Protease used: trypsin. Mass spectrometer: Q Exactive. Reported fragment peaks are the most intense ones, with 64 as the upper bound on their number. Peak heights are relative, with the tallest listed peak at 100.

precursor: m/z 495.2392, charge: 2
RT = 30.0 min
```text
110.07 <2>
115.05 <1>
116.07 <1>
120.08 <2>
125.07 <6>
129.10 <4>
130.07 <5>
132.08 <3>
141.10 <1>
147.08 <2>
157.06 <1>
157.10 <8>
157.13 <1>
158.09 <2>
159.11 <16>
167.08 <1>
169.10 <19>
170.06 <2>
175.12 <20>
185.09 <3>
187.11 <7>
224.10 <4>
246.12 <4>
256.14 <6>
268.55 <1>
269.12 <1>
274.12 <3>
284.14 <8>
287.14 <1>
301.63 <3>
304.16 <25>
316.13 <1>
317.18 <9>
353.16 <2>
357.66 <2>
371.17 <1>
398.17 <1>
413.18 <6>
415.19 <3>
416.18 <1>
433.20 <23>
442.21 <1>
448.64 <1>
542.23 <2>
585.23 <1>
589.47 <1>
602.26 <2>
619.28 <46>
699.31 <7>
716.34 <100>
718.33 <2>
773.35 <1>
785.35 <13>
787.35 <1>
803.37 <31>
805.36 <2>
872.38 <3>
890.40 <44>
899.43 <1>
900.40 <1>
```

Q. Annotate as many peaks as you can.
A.
m/z 716.34: y5
m/z 619.28: y4
m/z 890.40: y7
m/z 803.37: y6
m/z 304.16: y2
m/z 433.20: y3
m/z 175.12: y1
m/z 169.10: b2-H2O
m/z 159.11: a2
m/z 785.35: y6-H2O
m/z 157.10: int SP-CO
m/z 284.14: int PW
m/z 187.11: b2
m/z 699.31: y5-NH3
m/z 256.14: int PW-CO
m/z 413.18: int PWE
m/z 301.63: y4-NH3++
m/z 185.09: int SP
m/z 872.38: y7-H2O
m/z 415.19: y3-H2O
m/z 158.09: y1-NH3
m/z 353.16: int SPW-H2O
m/z 542.23: int PWEE
m/z 602.26: y4-NH3
m/z 316.13: int WE
m/z 167.08: int SP-H2O
m/z 416.18: y3-NH3
m/z 371.17: int SPW
m/z 287.14: y2-NH3

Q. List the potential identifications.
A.
  VSSPWEER [99%]